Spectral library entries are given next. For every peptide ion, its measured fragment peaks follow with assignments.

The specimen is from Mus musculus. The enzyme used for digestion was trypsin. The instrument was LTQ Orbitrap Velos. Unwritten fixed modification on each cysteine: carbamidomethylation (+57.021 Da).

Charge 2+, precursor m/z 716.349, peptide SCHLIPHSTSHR
105.066  39,
110.072  373 [immonium H],
111.127  23,
129.102  64,
138.067  33,
158.093  29 [y_1-NH3],
175.119  200 [y_1],
223.155  120 [int(HL-CO)],
225.098  20 [int(HS)],
235.119  51 [int(PH)],
248.067  19 [b_2],
251.150  215 [int(HL)],
252.148  55,
276.113  281,
277.110  28,
294.118  140,
298.095  38 [int(CH)],
312.180  34 [y_2],
322.185  23,
346.226  120,
348.165  33,
364.237  55 [int(HLI)],
367.116  120 [b_3-H2O],
368.114  20,
382.196  36,
385.128  832 [b_3],
387.141  22,
399.211  32 [y_3],
405.066  32,
411.190  52,
413.183  21,
430.197  21,
439.179  64,
470.218  158 [a_4],
480.205  19 [b_4-H2O],
498.213  430 [b_4],
500.232  40,
510.224  23,
527.252  32,
546.801  21,
569.282  21 [y_5-H2O],
570.268  58 [y_5-NH3],
583.302  33 [a_5],
587.278  89 [y_5],
611.295  66 [b_5],
619.301  31,
629.280  28,
647.298  38,
664.318  46 [y_11-NH3^2+],
665.307  37,
698.352  35,
707.311  24 [y_6-NH3],
724.354  58 [y_6],
761.370  74,
777.374  29,
786.363  22,
803.390  73 [y_7-H2O],
804.380  104 [y_7-NH3],
821.401  999 [y_7],
823.417  60,
916.465  29 [y_8-H2O],
934.479  204 [y_8],
935.471  82,
1047.572  97 [y_9]
How sure: confident

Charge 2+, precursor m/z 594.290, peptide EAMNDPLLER
84.066  390,
86.097  633 [immonium L/I],
87.072  86,
101.079  116,
102.055  141 [a_1],
104.053  410 [immonium M],
110.072  209,
116.071  48,
120.081  199,
127.087  90,
129.100  405,
130.086  124,
136.077  267,
141.088  46,
147.113  135,
155.088  201,
157.128  74,
158.092  72 [y_1-NH3],
169.118  144,
171.102  58,
173.099  355,
175.117  537 [y_1],
183.113  319,
185.112  122,
186.113  68,
187.126  51,
199.123  109,
200.140  149,
201.097  304,
204.135  49,
211.140  131,
212.121  50,
226.116  54,
227.132  65,
228.135  72,
229.103  54,
230.075  54,
245.092  50,
246.094  82,
249.132  170,
267.108  76,
277.160  54,
287.135  46 [y_2-NH3],
304.162  144 [y_2],
314.139  115,
344.104  95,
354.190  83,
361.119  48 [int(MND)],
364.121  101,
369.228  71,
382.131  169,
383.141  48,
417.245  125 [y_3],
456.220  54,
495.220  50,
510.276  91,
530.331  83 [y_4],
610.368  56,
625.339  93,
627.381  999 [y_5],
643.393  62,
742.416  99 [y_6],
839.454  48,
856.458  117 [y_7]
How sure: confident